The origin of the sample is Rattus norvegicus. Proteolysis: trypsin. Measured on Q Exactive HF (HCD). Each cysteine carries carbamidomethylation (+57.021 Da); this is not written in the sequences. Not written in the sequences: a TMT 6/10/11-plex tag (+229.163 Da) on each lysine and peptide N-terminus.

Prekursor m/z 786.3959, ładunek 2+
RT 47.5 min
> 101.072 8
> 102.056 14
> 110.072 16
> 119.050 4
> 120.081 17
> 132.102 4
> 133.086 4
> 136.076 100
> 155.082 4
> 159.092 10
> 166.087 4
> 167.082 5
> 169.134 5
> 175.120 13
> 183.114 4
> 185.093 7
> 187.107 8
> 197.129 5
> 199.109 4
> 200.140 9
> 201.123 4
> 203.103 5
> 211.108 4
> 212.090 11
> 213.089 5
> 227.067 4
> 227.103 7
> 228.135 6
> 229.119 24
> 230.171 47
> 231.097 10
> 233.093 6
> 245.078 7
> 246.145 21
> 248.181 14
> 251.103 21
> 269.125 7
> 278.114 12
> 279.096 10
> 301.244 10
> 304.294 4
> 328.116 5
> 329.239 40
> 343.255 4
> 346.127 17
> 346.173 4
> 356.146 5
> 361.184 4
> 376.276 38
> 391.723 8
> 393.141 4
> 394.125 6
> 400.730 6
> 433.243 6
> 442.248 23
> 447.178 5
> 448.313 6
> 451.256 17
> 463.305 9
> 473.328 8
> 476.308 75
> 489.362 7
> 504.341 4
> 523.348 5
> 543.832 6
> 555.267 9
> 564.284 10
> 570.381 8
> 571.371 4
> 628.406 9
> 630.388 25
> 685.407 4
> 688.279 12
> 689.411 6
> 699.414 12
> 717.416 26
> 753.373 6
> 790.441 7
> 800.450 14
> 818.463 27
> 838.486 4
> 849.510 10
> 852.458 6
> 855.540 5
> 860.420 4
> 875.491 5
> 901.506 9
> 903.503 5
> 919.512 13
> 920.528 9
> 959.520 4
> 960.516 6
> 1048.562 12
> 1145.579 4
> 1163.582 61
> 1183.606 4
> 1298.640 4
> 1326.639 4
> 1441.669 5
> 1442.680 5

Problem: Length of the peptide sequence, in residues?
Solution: It has 12 residues.

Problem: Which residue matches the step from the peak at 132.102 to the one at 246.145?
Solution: Delta = 114.043; match: asparagine (N) (residue mass 114.043).

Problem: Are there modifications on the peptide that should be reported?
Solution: No modification to report.

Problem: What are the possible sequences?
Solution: VFPGSTTEDYNL 99%

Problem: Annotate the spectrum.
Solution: 102.056 (Imm-E), 120.081 (Imm-F), 132.102 (y1), 136.076 (Imm-Y), 155.082 (internal-PG), 185.093 (internal-TT-H2O), 203.103 (internal-TT), 213.089 (internal-TE-H2O), 227.067 (internal-ED-H2O), 228.135 (y2-H2O), 229.119 (y2-NH3), 230.171 (intact tag), 231.097 (internal-TE), 245.078 (internal-ED), 246.145 (y2), 251.103 (internal-DY-CO), 278.114 (internal-YN), 279.096 (internal-DY), 301.244 (a1), 328.116 (internal-TED-H2O), 329.239 (b1), 346.127 (internal-TED), 393.141 (internal-DYN), 448.313 (a2), 476.308 (b2), 630.388 (b4), 717.416 (b5), 800.450 (b6-H2O), 818.463 (b6), 901.506 (b7-H2O), 919.512 (b7), 1048.562 (b8), 1145.579 (b9-H2O), 1163.582 (b9), 1326.639 (b10)

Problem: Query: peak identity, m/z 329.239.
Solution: Peak at m/z 329.239, assigned b1: the first residue (V), charge 1+.